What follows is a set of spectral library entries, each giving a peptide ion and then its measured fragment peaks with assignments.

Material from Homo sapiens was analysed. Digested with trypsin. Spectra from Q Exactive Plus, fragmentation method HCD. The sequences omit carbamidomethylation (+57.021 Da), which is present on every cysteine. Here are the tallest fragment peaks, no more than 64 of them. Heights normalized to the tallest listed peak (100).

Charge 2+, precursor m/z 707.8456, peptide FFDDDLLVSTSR
106.063(10); 120.081(87) imm. F
140.422(12); 170.135(13)
178.054(78); 178.327(14)
183.148(14); 210.026(21)
211.143(18); 221.075(20)
225.789(16); 228.440(15)
262.057(24); 267.150(61) a2
295.143(19) b2; 346.088(19) internal-DDD
450.231(54) y4; 549.299(42) y5
625.991(16); 662.377(48) y6
775.465(38) y7; 890.496(36) y8
1005.524(24) y9; 1017.718(19)
1120.551(100) y10; 1230.408(18)
1267.608(22) y11
Reliability: 99%

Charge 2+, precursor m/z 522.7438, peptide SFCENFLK
110.071(1); 120.081(15) imm. F
129.102(7) y1-H2O; 130.086(3) y1-NH3
133.043(9) imm. C(cam); 136.075(3)
143.118(2); 147.113(8) y1
156.799(1); 157.134(2)
162.092(4); 163.197(2)
165.102(2); 166.086(2)
173.129(2); 175.118(2)
185.128(3); 189.102(1)
191.120(1); 207.113(100) a2
235.107(9) b2; 240.534(1)
244.092(2) internal-EN; 260.196(5) y2
262.118(2) internal-NF; 290.079(4) internal-CE
299.063(2); 300.060(2)
391.160(2) internal-ENF; 394.227(2)
404.124(10) internal-CEN; 405.697(6) y6(2+)
407.264(5) y3; 451.229(2)
479.229(5) y7(2+); 505.186(2)
505.287(1); 506.180(2)
551.190(12) internal-FCEN; 632.339(4) y5-H2O
636.278(2); 642.358(2)
650.351(16) y5; 664.277(2)
691.327(2); 792.380(2) y6-H2O
793.361(4) y6-NH3; 810.381(84) y6
828.392(2); 860.482(5)
957.445(3) y7
Reliability: 99%

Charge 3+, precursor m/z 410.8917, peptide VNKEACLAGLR
102.699(6); 104.015(8)
104.472(6); 110.071(23)
120.080(23); 129.102(83)
130.086(19); 133.043(11) imm. C(cam)
139.650(9); 143.117(11)
147.113(29); 157.133(10)
158.092(10) y1-NH3; 175.090(23)
175.119(43) y1; 223.154(18)
226.118(16); 240.137(11)
243.145(17) internal-NK; 251.150(17)
269.447(11); 272.172(81)
273.025(12); 276.150(11)
294.154(17); 345.224(60) y3
416.261(100) y4; 443.215(13)
461.755(16); 514.272(18)
529.346(36) y5; 555.273(14)
566.293(15); 689.382(21) y6
702.329(14) b6; 721.375(19)
755.299(14); 760.414(56) y7
889.456(62) y8; 922.508(14)
1160.508(12)
Reliability: 99%